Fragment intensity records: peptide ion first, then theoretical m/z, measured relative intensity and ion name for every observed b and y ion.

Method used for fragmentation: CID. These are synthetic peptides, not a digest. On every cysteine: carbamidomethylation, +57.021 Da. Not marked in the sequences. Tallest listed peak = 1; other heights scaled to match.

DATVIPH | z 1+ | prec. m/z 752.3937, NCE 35
253.1295: I = 1.00 = y2
288.1190: I = 0.02 = b3
366.2136: I = 0.11 = y3
387.1874: I = 0.22 = b4
465.2820: I = 0.04 = y4
500.2715: I = 0.25 = b5
566.3297: I = 0.03 = y5
597.3243: I = 0.08 = b6
637.3668: I = 0.13 = y6

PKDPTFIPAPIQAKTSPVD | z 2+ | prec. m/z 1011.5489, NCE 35
330.1660: I = 0.02 = y3
341.1819: I = 0.04 = b3
417.1980: I = 0.02 = y4
539.2824: I = 0.02 = b5
589.3344: I = 0.01 = b11^2
612.3351: I = 0.01 = y12^2
646.3406: I = 0.04 = y6
653.3637: I = 0.02 = b12^2
668.8772: I = 0.03 = y13^2
686.3508: I = 0.07 = b6
717.3777: I = 0.05 = y7
742.4114: I = 0.01 = y14^2
752.9297: I = 0.03 = b14^2
799.4349: I = 0.66 = b7
803.4536: I = 0.03 = b15^2
841.4616: I = 0.24 = y16^2
845.4363: I = 0.04 = y8
846.9696: I = 0.18 = b16^2
895.4960: I = 0.08 = b17^2
896.4876: I = 0.08 = b8
898.9751: I = 0.04 = y17^2
945.0302: I = 0.46 = b18^2
958.5204: I = 0.04 = y9
963.0226: I = 0.06 = y18^2
967.5247: I = 0.21 = b9
1055.5731: I = 0.17 = y10
1126.6102: I = 0.05 = y11
1177.6616: I = 0.05 = b11
1223.6631: I = 1.00 = y12
1305.7201: I = 0.02 = b12
1336.7471: I = 0.14 = y13
1376.7573: I = 0.04 = b13
1483.8156: I = 0.02 = y14
1504.8522: I = 0.04 = b14
1584.8632: I = 0.01 = y15
1605.8999: I = 0.01 = b15
1681.9159: I = 0.12 = y16
1692.9319: I = 0.05 = b16
1796.9429: I = 0.02 = y17

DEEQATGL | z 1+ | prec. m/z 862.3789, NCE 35
374.1194: I = 0.05 = b3
489.2667: I = 0.07 = y5
502.1780: I = 0.11 = b4
573.2151: I = 0.52 = b5
618.3093: I = 0.06 = y6
674.2628: I = 1.00 = b6
731.2842: I = 0.34 = b7

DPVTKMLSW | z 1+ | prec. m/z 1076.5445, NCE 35
312.1554: I = 0.02 = b3
413.2031: I = 0.07 = b4
541.2980: I = 0.07 = b5
664.3487: I = 0.07 = y5
672.3385: I = 0.23 = b6
765.3964: I = 0.19 = y6
785.4226: I = 0.61 = b7
864.4648: I = 0.04 = y7
872.4546: I = 0.55 = b8
961.5176: I = 1.00 = y8

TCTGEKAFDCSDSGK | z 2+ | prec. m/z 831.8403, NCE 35
262.0856: I = 0.04 = b2
291.1663: I = 0.31 = y3
363.1333: I = 0.01 = b3
406.1932: I = 0.05 = y4
420.1548: I = 0.03 = b4
448.2025: I = 0.01 = b8^2
458.1793: I = 0.03 = y8^2
493.2253: I = 0.09 = y5
505.7160: I = 0.03 = b9^2
549.1973: I = 0.12 = b5
622.2666: I = 0.01 = y11^2
629.2474: I = 0.05 = b11^2
650.7773: I = 0.09 = y12^2
653.2559: I = 1.00 = y6
677.2923: I = 0.07 = b6
686.7609: I = 0.04 = b12^2
701.3012: I = 0.45 = y13^2
730.2769: I = 0.19 = b13^2
748.3294: I = 0.28 = b7
768.2828: I = 0.57 = y7
781.3165: I = 0.19 = y14^2
895.3978: I = 0.13 = b8
915.3513: I = 0.59 = y8
986.3884: I = 0.71 = y9
1010.4247: I = 0.77 = b9
1114.4834: I = 0.31 = y10
1170.4554: I = 0.08 = b10
1243.5260: I = 0.08 = y11
1257.4874: I = 0.01 = b11
1300.5474: I = 0.24 = y12
1372.5144: I = 0.32 = b12
1401.5951: I = 0.17 = y13
1459.5464: I = 0.07 = b13
1516.5679: I = 0.05 = b14

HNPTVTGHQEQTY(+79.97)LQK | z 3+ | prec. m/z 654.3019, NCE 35
252.1091: I = 0.12 = b2
388.2554: I = 0.01 = y3
422.7067: I = 0.02 = b8^2
486.7359: I = 0.03 = b9^2
549.2780: I = 0.02 = b5
551.2573: I = 0.06 = b10^2
559.2499: I = 0.02 = y8^2
615.2865: I = 0.07 = b11^2
627.7794: I = 0.09 = y9^2
631.2851: I = 0.06 = y4
706.8139: I = 0.02 = y11^2
707.3471: I = 0.04 = b7
732.3328: I = 0.02 = y5
756.3481: I = 0.04 = y12^2
787.3252: I = 0.06 = b13^2
806.8719: I = 0.08 = y13^2
843.8672: I = 0.06 = b14^2
844.4060: I = 0.07 = b8
855.3984: I = 1.00 = y14^2
860.3914: I = 0.01 = y6
907.8965: I = 0.04 = b15^2
912.4198: I = 0.30 = y15^2
972.4646: I = 0.03 = b9
989.4340: I = 0.02 = y7
1101.5072: I = 0.02 = b10

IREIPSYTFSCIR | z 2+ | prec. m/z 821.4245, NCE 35
270.1924: I = 0.07 = b2
288.2030: I = 0.03 = y2
348.7056: I = 0.02 = b6^2
392.1945: I = 0.08 = y6^2
399.2350: I = 0.66 = b3
448.2337: I = 0.02 = y3
480.7611: I = 0.02 = b8^2
512.3191: I = 0.16 = b4
517.2422: I = 0.05 = y8^2
535.2657: I = 0.03 = y4
554.2953: I = 0.02 = b9^2
565.7686: I = 0.05 = y9^2
609.3719: I = 0.02 = b5
622.3106: I = 0.01 = y10^2
677.8267: I = 0.02 = b11^2
682.3341: I = 0.06 = y5
686.8319: I = 0.01 = y11^2
696.4039: I = 0.05 = b6
734.3687: I = 0.03 = b12^2
764.8824: I = 0.10 = y12^2
783.3818: I = 0.11 = y6
859.4672: I = 0.09 = b7
946.4451: I = 0.05 = y7
960.5149: I = 0.07 = b8
1033.4772: I = 0.05 = y8
1107.5834: I = 0.09 = b9
1130.5299: I = 1.00 = y9
1194.6154: I = 0.06 = b10
1243.6140: I = 0.25 = y10
1354.6460: I = 0.12 = b11
1372.6566: I = 0.25 = y11
1467.7301: I = 0.17 = b12

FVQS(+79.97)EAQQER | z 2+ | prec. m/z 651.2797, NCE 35
247.1441: I = 0.17 = b2
304.1616: I = 0.31 = y2
375.2027: I = 0.26 = b3
380.6828: I = 0.07 = y6^2
432.2201: I = 0.75 = y3
528.2113: I = 1.00 = y8^2
542.2010: I = 0.08 = b4
560.2787: I = 0.70 = y4
577.7455: I = 0.11 = y9^2
631.3158: I = 0.91 = y5
671.2437: I = 0.08 = b5
742.2808: I = 0.18 = b6
760.3584: I = 0.19 = y6
870.3394: I = 0.15 = b7
927.3568: I = 0.44 = y7
998.3979: I = 0.09 = b8
1055.4153: I = 0.06 = y8
1127.4406: I = 0.12 = b9

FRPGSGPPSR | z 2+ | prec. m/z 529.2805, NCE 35
175.1190: I = 0.04 = y1
262.1510: I = 0.02 = y2
304.1768: I = 0.27 = b2
350.1823: I = 0.04 = b7^2
359.2037: I = 0.01 = y3
377.6957: I = 0.14 = y8^2
398.7086: I = 0.03 = b8^2
401.2296: I = 0.02 = b3
442.2247: I = 0.02 = b9^2
455.7463: I = 0.06 = y9^2
456.2565: I = 0.07 = y4
458.2510: I = 0.26 = b4
513.2780: I = 0.06 = y5
545.2831: I = 0.01 = b5
600.3100: I = 0.03 = y6
602.3045: I = 0.07 = b6
657.3315: I = 0.06 = y7
699.3573: I = 0.02 = b7
754.3842: I = 1.00 = y8
883.4421: I = 0.08 = b9
910.4854: I = 0.02 = y9

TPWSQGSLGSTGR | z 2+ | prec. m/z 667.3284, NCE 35
199.1077: I = 0.02 = b2
232.1404: I = 0.03 = y2
333.1881: I = 0.08 = y3
385.1870: I = 0.18 = b3
420.2201: I = 0.14 = y4
431.7225: I = 0.07 = y9^2
472.2191: I = 0.14 = b4
475.2385: I = 0.01 = y10^2
477.2416: I = 0.52 = y5
568.2782: I = 0.70 = y11^2
590.3256: I = 0.26 = y6
600.2776: I = 0.18 = b5
616.8046: I = 0.73 = y12^2
657.2991: I = 0.11 = b6
677.3577: I = 0.26 = y7
734.3792: I = 1.00 = y8
744.3311: I = 0.03 = b7
857.4152: I = 0.09 = b8
862.4377: I = 0.50 = y9
914.4366: I = 0.03 = b9
949.4697: I = 0.82 = y10
1001.4687: I = 0.03 = b10
1102.5164: I = 0.02 = b11
1135.5491: I = 0.33 = y11
1159.5378: I = 0.01 = b12